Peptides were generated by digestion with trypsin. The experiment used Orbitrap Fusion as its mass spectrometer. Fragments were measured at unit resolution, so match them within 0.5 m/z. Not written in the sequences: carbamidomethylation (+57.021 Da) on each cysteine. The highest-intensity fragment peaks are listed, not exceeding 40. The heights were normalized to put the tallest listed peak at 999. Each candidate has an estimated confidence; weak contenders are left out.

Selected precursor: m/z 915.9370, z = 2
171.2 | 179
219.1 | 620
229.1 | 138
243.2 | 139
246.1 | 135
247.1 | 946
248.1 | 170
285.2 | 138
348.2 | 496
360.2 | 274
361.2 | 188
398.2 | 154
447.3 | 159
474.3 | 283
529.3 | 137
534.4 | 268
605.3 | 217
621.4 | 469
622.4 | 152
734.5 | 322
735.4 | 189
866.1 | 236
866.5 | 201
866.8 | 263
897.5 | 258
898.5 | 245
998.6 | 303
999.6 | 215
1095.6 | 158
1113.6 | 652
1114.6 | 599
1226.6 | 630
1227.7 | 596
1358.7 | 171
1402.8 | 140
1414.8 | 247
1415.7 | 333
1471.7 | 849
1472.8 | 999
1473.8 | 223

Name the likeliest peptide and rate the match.
DMIGGMLDTYLSSVSNK
Confidence: 0.99

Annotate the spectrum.
219.1 [a2], 229.1 [b2-H2O], 243.2 [y2-H2O], 247.1 [b2], 348.2 [y3], 360.2 [b3], 447.3 [y4], 474.3 [b5], 534.4 [y5], 605.3 [b6], 621.4 [y6], 622.4 [y6+i], 734.5 [y7], 735.4 [y7+i], 897.5 [y8], 998.6 [y9], 999.6 [y9+i], 1095.6 [y10-H2O], 1113.6 [y10], 1226.6 [y11], 1227.7 [y11+i], 1414.8 [y13], 1471.7 [y14]

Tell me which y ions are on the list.
y3, y4, y5, y6, y7, y8, y9, y10, y11, y13 and y14.

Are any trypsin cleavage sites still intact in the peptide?
None present.

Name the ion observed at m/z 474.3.
That's b5 at m/z 474.3, in other words the first 5 residues (DMIGG), charge 1+.

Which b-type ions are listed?
b2, b3, b5 and b6.